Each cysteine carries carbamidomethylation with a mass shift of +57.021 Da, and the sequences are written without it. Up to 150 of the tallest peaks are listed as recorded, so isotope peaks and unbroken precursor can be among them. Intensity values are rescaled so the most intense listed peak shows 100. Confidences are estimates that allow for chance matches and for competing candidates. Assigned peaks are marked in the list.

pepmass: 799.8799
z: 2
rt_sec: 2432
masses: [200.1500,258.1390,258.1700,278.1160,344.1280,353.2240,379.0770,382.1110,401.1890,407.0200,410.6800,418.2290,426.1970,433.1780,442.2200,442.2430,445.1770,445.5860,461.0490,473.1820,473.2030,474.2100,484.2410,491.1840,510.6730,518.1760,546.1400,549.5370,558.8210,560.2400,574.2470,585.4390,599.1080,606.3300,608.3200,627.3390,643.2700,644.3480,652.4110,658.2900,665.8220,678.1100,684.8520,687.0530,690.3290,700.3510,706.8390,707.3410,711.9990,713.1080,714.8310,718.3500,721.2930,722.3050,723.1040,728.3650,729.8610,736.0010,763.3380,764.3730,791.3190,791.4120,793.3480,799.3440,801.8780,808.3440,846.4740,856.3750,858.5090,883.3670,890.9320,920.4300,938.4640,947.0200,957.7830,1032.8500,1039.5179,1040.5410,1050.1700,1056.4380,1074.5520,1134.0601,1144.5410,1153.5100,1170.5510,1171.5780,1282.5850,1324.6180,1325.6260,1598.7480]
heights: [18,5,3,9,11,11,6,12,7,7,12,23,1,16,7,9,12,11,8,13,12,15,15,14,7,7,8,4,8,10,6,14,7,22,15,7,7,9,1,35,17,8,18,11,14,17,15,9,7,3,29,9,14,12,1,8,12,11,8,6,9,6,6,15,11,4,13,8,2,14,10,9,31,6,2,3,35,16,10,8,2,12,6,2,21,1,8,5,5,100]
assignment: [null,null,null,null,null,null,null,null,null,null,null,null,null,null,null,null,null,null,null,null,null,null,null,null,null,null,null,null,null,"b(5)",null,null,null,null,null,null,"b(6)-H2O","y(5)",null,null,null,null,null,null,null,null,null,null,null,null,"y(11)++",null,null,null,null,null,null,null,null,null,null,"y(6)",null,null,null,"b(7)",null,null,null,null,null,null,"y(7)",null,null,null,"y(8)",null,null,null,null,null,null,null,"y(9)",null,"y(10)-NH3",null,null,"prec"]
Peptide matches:
  VAEEMTFFPRDEK (99%)
Matched intensity: 25%
Observed mass: 1597.745 Da

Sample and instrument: The proteins had been digested by trypsin. The experiment used Q Exactive as its mass spectrometer.